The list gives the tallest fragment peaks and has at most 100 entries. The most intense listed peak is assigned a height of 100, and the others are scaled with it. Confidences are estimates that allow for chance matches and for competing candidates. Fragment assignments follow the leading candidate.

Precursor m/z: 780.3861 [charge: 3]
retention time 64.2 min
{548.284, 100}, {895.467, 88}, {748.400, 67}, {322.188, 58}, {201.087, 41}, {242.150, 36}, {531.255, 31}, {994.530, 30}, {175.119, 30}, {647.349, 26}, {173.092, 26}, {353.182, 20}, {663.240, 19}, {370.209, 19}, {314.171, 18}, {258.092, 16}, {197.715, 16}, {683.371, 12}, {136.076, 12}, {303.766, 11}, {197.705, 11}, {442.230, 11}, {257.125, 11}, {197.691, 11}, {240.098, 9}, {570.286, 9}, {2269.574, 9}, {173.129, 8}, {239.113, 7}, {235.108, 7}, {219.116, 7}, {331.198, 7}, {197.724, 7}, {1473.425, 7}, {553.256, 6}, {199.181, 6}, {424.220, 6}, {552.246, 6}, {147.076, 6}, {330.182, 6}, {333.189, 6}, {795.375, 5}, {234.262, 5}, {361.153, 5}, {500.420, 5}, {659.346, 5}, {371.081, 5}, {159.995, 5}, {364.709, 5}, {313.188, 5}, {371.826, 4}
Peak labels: 173.092 (a2) | 175.119 (y1) | 201.087 (b2) | 242.150 (int LQ) | 257.125 (int QQ) | 313.188 (int QIA) | 314.171 (b3) | 322.188 (y2) | 361.153 (int NM(ox)V) | 370.209 (int LQQ) | 424.220 (b4-H2O) | 442.230 (b4) | 531.255 (y4-NH3) | 548.284 (y4) | 553.256 (b5-NH3) | 570.286 (b5) | 647.349 (y5) | 683.371 (b6) | 748.400 (y6) | 895.467 (y7) | 994.530 (y8)
Candidate: AELQQIATNDNM(ox)VFTVPEFR
Probability correct: 99%
Close rivals: -
PTMs: oxidation on M12 | Formula: C102H159N27O34S | Mass error: +4.3 ppm | Bond coverage: 12 of 19 | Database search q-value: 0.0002

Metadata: Organism(s): Equus caballus. Label-free proteomics of horse cheek tooth dental pulp to characterise protein changes with ageing and dental disease. Teeth came from mature adult, old healthy and diseased (apical infection) horses, with old healthy teeth as age-matched controls for disease. Experimental condition: material: dental pulp of cheek tooth; extract: guanidine hydrochloride extract. Digestion enzyme: trypsin. Which instrument? Q Exactive HF.